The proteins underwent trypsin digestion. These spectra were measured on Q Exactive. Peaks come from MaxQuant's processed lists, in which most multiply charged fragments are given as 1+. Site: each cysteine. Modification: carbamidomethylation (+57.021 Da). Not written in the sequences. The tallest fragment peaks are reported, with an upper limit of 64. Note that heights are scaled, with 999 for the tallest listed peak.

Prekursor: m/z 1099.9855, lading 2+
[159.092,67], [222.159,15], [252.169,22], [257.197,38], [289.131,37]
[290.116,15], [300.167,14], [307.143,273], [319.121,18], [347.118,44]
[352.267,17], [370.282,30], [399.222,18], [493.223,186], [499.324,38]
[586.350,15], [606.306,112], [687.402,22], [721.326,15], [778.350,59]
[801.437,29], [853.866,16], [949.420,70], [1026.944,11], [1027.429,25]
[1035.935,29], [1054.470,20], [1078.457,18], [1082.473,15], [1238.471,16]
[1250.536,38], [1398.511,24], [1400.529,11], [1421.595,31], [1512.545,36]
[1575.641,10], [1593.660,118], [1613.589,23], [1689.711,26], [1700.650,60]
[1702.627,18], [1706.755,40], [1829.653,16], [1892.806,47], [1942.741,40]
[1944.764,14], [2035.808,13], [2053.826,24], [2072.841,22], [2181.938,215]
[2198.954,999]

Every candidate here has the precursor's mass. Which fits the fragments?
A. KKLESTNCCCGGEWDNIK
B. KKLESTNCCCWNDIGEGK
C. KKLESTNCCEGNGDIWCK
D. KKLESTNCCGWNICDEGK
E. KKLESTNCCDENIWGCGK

C fits best. Matched ions (b and y): 16 for A, 16 for B, 28 for C, 17 for D and 16 for E.

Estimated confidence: 99%
What each peak is: prec at 2198.954; y2 at 307.143; y3 at 493.223; b14 at 1593.660; y4 at 606.306; y8 at 949.420; immonium W at 159.092; y14 at 1700.650; y6 at 778.350; b16 at 1892.806; int WC at 347.118; b15 at 1706.755; y16 at 1942.741; b10 at 1250.536; b4 at 499.324; b2 at 257.197; y2-H2O at 289.131; y12 at 1512.545; b12 at 1421.595; b3 at 370.282; b7 at 801.437; y17^2 at 1035.935; b15-NH3 at 1689.711; y17-NH3^2 at 1027.429; y17-NH3 at 2053.826; y11 at 1398.511; y13 at 1613.589; b6 at 687.402; y9 at 1078.457; int WC-CO at 319.121; b3-H2O at 352.267; y15 at 1829.653; b15^2 at 853.866; y10 at 1238.471; y2-NH3 at 290.116; y5 at 721.326; b5 at 586.350; int IW at 300.167; b17-NH3 at 2035.808; b17^2 at 1026.944; b14-H2O at 1575.641